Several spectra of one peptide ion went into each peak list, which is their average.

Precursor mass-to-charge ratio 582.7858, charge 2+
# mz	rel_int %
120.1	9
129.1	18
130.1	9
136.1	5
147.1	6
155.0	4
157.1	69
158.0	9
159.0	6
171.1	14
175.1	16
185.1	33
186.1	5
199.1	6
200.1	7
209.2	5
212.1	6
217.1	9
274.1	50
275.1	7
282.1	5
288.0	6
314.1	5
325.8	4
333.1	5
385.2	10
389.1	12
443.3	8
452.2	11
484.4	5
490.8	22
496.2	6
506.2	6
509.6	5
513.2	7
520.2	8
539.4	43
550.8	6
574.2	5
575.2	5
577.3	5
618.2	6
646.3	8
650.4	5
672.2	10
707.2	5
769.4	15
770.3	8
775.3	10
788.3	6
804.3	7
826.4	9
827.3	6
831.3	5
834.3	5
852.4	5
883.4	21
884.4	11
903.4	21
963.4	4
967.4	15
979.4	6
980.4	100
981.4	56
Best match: SPPGGPPADDVR
Conf.: 99%
Modifications: none; Monoisotopic mass: 1163.5571 Da; Explained intensity: 61%; Bonds covered: 10 of 11
Assignments: 157.1 -> a2; 175.1 -> y1; 185.1 -> b2; 274.1 -> y2; 282.1 -> b3; 385.2 -> y7^2; 389.1 -> y3; 490.8 -> y10^2; 539.4 -> y11^2; 575.2 -> y5; 672.2 -> y6; 769.4 -> y7; 770.3 -> y7 13C; 826.4 -> y8; 827.3 -> y8 13C; 883.4 -> y9; 884.4 -> y9 13C; 963.4 -> y10-NH3; 980.4 -> y10; 981.4 -> y10 13C

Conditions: Organism(s): Zea mays. Method used for fragmentation: HCD. Expect fragment mass errors of up to 0.5 m/z.